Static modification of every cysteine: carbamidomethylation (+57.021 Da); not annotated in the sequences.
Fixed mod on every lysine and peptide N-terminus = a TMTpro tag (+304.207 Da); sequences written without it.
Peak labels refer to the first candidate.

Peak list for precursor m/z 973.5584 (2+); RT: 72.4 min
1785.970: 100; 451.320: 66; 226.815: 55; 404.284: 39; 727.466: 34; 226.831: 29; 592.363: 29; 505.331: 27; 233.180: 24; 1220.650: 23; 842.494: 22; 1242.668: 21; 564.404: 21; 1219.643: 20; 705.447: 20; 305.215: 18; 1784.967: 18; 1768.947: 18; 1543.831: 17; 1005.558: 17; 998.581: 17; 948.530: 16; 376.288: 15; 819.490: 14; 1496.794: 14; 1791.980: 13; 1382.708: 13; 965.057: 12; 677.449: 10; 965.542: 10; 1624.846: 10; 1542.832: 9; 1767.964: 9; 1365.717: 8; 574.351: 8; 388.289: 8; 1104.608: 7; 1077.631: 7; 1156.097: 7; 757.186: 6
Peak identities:
* 451.32 = y1 +K
* 564.40 = y2 +L
* 727.47 = y3 +Y
* 842.49 = y4 +D
* 998.58 = y6 +GV
* 1542.83 = y11
* 404.28 = b1 +V
* 505.33 = b2 +T
* 592.36 = b3 +S
* 705.45 = b4 +I
* 819.49 = b5 +N
* 948.53 = b6 +E
* 1005.56 = b7 +G
* 1219.64 = b9 +VD
* 1382.71 = b10 +Y
* 574.35 = b3-18
* 376.29 = a1
* 677.45 = a4
* 305.22 = whole tag
* 1220.65 = b9 13C
Putative peptide: VTSINEGVDYLK (confident, 99%)
Modifications: only the fixed ones | Chemical formula: C75[13C]14H146N16[15N]4O27 | Share of listed intensity explained: 53% | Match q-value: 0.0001 | Source protein: Uncharacterized protein (Bd2744, Q6MJM8) | Residues: 279-290 | Taxon: Bdellovibrio bacteriovorus | Observed mass: 1945.102 Da | Residues the ladder does not order: none

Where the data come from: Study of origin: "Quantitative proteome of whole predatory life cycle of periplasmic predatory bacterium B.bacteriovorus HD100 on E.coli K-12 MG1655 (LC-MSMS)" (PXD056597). The material is from Bdellovibrio bacteriovorus HD100. Conditions of this sample: strain: HD100 and K-12 MG1655; material: cell pellet; genotype: wild type; medium: Ca/HEPES buffer. Peptides were produced with trypsin as the protease. The instrument used was Orbitrap Fusion Lumos.